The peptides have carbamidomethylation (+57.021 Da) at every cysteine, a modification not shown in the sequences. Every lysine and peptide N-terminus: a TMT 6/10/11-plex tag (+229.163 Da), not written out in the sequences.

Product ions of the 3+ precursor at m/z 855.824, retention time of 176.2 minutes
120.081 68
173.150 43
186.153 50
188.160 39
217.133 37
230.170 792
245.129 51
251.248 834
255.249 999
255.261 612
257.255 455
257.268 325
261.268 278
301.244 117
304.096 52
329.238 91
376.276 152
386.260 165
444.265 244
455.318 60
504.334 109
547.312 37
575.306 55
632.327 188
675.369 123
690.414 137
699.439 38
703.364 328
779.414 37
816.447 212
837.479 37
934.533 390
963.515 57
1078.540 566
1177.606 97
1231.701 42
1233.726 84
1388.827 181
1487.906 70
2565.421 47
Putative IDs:
#1 VDMGALFDVPKPFWQK (confidence 99%)
PTMs: only the fixed ones
Matched intensity: 48%
Backbone bonds with an ion: 14 of 15
Source protein: phosphoenolpyruvate carboxykinase (GTP) (A0A3Q2FEZ2)
Protein's organism: Cyprinodon variegatus
Observed mass: 2564.450 Da
What each peak is: [(120.081, "immonium F"), (230.170, "whole tag"), (301.244, "a1"), (304.096, "int DMG"), (329.238, "b1"), (376.276, "y1"), (444.265, "b2"), (504.334, "y2"), (547.312, "a3"), (575.306, "b3"), (632.327, "b4"), (675.369, "a5"), (690.414, "y3"), (699.439, "int PKPF"), (703.364, "b5"), (816.447, "b6"), (837.479, "y4"), (934.533, "y5"), (963.515, "b7"), (1078.540, "b8"), (1177.606, "b9"), (1487.906, "y8")]

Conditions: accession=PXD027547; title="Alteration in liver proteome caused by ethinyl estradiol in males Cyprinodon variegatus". organism=Cyprinodon variegatus. Conditions of this sample: run type: fraction series; material: liver; sex: male; TMT mix: 5 ethinyl estradiol 100 ng/L pools and 5 solvent control (DMSO) pools; time: 7 days exposure. Cleaved with trypsin. The experiment used LTQ Orbitrap Elite as its mass spectrometer.